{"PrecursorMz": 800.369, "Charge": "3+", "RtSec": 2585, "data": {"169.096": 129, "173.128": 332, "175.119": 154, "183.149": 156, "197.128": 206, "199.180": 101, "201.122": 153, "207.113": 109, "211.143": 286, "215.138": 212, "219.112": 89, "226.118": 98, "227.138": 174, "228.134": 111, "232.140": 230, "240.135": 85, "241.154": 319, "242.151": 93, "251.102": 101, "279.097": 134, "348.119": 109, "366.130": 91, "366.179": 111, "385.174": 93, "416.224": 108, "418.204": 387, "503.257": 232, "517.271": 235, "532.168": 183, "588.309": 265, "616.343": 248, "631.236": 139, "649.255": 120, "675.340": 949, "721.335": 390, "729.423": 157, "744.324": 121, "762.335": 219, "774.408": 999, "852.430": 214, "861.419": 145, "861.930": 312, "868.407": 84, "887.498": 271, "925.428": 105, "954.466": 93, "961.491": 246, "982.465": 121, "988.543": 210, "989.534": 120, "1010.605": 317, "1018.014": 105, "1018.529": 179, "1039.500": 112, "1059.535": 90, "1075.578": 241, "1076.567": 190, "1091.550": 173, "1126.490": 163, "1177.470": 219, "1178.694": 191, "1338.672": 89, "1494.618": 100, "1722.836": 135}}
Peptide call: EASDM(ox)VLADDNFSTIVSAVGEGR (0.90)
Modified residues: oxidation on M5 | Calculated mass: 2398.0958 Da | Measured neutral mass: 2398.085 Da
Peak identities: 175.12 -> y1; 232.14 -> y2; 418.20 -> y4; 517.27 -> y5; 588.31 -> y6; 675.34 -> y7; 774.41 -> y8; 887.50 -> y9; 988.54 -> y10; 1075.58 -> y11; 649.26 -> b6; 762.34 -> b7; 1177.47 -> b11; 532.17 -> b5-H2O; 631.24 -> b6-H2O; 744.32 -> b7-H2O; 1494.62 -> b14-H2O; 228.13 -> internal AVG

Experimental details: Source species: Nicotiana benthamiana. The sample: material: leaf; treatment: biotin labelling; extract: streptavidin enrichment of biotinylated proteins. Cleavage enzyme: trypsin. The measurements used Q Exactive as the mass spectrometer and HCD for fragmentation.